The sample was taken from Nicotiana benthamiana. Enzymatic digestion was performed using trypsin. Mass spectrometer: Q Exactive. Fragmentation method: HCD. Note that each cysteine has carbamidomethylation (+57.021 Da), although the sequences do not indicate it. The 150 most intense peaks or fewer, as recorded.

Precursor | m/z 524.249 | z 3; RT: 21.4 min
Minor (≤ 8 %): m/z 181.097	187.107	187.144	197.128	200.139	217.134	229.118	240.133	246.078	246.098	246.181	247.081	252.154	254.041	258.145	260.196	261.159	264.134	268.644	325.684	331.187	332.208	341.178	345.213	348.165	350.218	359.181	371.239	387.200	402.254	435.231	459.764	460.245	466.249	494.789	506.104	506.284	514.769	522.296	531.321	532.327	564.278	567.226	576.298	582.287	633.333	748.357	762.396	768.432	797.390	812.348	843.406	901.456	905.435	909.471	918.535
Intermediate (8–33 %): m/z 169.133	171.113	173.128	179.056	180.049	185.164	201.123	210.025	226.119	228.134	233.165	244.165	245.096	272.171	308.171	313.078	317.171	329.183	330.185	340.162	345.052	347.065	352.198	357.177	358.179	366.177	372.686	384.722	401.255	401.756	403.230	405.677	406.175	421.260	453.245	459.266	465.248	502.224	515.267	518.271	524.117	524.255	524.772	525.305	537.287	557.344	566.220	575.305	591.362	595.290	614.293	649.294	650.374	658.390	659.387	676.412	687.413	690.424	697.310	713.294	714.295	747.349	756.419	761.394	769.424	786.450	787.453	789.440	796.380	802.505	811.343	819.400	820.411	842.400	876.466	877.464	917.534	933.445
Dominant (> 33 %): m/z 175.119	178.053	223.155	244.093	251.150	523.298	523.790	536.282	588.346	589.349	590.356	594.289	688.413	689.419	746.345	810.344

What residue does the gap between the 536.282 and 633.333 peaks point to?
Gap of 97.051 observed, consistent with residue mass 97.053 for proline (P).

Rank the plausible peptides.
AVHLDPQPFDM(ox)ER
How sure: 0.99

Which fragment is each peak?
175.119 → y1
566.220 → y4
713.294 → y5
810.344 → y6
405.677 → y6++
171.113 → b2
308.171 → b3
421.260 → b4
536.282 → b5
268.644 → b5++
633.333 → b6
317.171 → b6++
761.394 → b7
387.200 → y3-CH4SO
502.224 → y4-CH4SO
649.294 → y5-CH4SO
746.345 → y6-CH4SO
518.271 → b5-H2O
372.686 → b7-NH3++
350.218 → int VHL
366.177 → int HLD
465.248 → int VHLD
406.175 → y6++ M+1
466.249 → int VHLD M+1
537.287 → b5 M+1
567.226 → y4 M+1
714.295 → y5 M+1
747.349 → y6-CH4SO M+1
748.357 → y6-CH4SO M+2
762.396 → b7 M+1
811.343 → y6 M+1
812.348 → y6 M+2